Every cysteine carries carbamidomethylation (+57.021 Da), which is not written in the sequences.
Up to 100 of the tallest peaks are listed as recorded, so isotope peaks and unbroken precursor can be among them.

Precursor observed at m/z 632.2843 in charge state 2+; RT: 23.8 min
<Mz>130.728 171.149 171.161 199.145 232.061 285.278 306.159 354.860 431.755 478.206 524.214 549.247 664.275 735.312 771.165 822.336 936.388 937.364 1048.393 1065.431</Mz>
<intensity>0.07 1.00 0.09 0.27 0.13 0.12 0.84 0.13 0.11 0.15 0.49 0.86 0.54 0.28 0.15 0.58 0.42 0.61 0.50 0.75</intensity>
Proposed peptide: VVQN(deam)SADAGDMR (weak); alternatively VVQ(deam)NSADAGDMR (weak)
Protein: Inositol hexakisphosphate kinase 3 (IP6K3, Q96PC2) | Residues: 2-13 | Species: Homo sapiens | Neutral mass: 1262.554 Da
Ion assignments, taking the likeliest candidate:
171.149  a2
199.145  b2
306.159  y2
478.206  y4
524.214  y10-H2O++
549.247  y5
664.275  y6
735.312  y7
822.336  y8
937.364  y9
1048.393  y10-NH3
1065.431  y10

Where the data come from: The analysed material came from Homo sapiens. Digested with trypsin. These are HCD spectra.